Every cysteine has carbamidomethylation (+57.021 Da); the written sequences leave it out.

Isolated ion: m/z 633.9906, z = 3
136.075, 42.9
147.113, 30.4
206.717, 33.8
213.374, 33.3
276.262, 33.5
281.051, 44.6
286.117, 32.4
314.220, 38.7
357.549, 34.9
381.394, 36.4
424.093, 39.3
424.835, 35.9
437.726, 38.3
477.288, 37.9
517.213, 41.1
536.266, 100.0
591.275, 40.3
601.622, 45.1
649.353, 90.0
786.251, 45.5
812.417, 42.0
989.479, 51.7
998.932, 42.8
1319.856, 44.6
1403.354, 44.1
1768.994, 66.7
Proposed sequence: AAVGNHPVQDVYLSSNTK (90%)
Modified residues: none
Calculated monoisotopic mass: 1898.9486 Da
Mass error: +0.7 ppm
Share of listed intensity explained: 34%
Cleavages seen: 6 of 17
Neutral mass: 1898.950 Da
Explained peaks: 536.27 = y5, 649.35 = y6, 989.48 = b10, 136.08 = imm Y, 812.42 = y7, 437.73 = b9^2, 147.11 = y1

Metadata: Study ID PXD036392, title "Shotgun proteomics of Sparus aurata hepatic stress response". Origin (species): Sparus aurata. Liver proteins extracted in urea/thiourea/CHAPS, cleaned up, SP3 digestion with Trypsin/LysC; 500 ng peptides on nanoLC (50 cm C18 EASY-Spray) coupled to Q Exactive, positive-mode DDA top-10 HCD, label-free. Sample details: material: liver; trial: net handling; time: 45 days. Protease: trypsin. Run on Q Exactive.